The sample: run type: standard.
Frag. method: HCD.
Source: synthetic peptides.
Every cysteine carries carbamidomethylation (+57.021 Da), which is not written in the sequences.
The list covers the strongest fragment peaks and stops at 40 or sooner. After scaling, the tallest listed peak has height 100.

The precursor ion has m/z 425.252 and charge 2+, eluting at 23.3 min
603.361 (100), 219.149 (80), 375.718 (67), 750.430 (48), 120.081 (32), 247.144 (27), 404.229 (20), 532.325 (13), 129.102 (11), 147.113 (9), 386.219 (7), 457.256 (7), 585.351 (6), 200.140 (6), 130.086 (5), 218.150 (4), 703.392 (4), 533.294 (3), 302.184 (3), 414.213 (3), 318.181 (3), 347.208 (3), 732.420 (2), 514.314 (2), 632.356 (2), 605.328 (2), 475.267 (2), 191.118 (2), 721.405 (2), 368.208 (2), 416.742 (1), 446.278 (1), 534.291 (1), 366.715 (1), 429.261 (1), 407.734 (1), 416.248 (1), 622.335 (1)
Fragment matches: immonium F 120.08, y1-H2O 129.10, y1-NH3 130.09, y1 147.11, y2-H2O 200.14, y2 218.15, a2 219.15, b2 247.14, y5^2 302.18, b3 318.18, int FAK 347.21, y6^2 375.72, y3-H2O 386.22, y3 404.23, prec-H2O^2 416.25, prec-NH3^2 416.74, b4 446.28, int AKWA 457.26, y4-H2O 514.31, y4 532.33, y5 603.36, b5 632.36, b6 703.39, y6 750.43
Proposed sequence: VFAKWAK [firm]
Monoisotopic mass: 848.4909 Da
Explained intensity: 94%
Neutral mass: 848.489 Da
Order not shown by the fragments: none